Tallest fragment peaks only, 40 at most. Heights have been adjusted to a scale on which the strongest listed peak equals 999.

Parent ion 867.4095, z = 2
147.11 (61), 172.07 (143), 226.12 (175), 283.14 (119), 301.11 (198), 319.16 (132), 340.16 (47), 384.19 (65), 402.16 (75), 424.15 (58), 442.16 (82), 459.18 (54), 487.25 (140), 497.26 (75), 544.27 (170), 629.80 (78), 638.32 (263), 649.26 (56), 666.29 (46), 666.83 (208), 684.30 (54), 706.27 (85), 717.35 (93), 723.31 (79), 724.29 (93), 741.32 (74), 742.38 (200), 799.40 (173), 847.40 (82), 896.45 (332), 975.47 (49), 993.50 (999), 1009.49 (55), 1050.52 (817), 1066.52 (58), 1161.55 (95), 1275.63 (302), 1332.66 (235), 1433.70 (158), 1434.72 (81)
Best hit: NGETGPQGPPGPTGPAGDK (0.99)
Modified residues: none
Calculated monoisotopic mass: 1732.8016 Da
Error: +1.6 ppm
Matched intensity: 92%
Backbone bonds with an ion: 13 of 18
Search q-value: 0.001
Source protein: Collagen alpha-1(III) chain (Col3a1, P08121)
Protein's organism: Mus musculus
Measured neutral mass: 1732.804 Da
Order not shown by the fragments: N1-G2, P6-Q7, P12-T13, P15-A16, G17-D18
Annotated peaks: y11 (993.50) | y12 (1050.52) | y10 (896.45) | y14 (1275.63) | y14^2 (638.32) | y15 (1332.66) | y15^2 (666.83) | y8 (742.38) | b3 (301.11) | internal PQ (226.12) | y9 (799.40) | y6 (544.27) | y16 (1433.70) | b2 (172.07) | y5 (487.25) | y3 (319.16) | internal GPQ (283.14) | y13-NH3 (1161.55) | y16^2 (717.35) | b8-NH3 (724.29) | b5-NH3 (442.16) | b8-H2O (723.31) | y14-NH3^2 (629.80) | y11^2 (497.26) | b4 (402.16) | b8 (741.32) | internal TGPQ (384.19) | y1 (147.11) | b5 (459.18) | b7 (684.30) | internal GPQG (340.16) | b7-H2O (666.29)

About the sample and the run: The sample analysed here came from Mus musculus. The sample: strain: C57BL/6J; genotype: wild type; material: peritoneum; site: distant wound; treatment: surface matrix labeling with NHS-biotin and distant injury; time: 24 hours post injury; extract: streptavidin pulldown of biotin-labeled matrix. The protease used was trypsin. These are HCD spectra acquired on Q Exactive HF.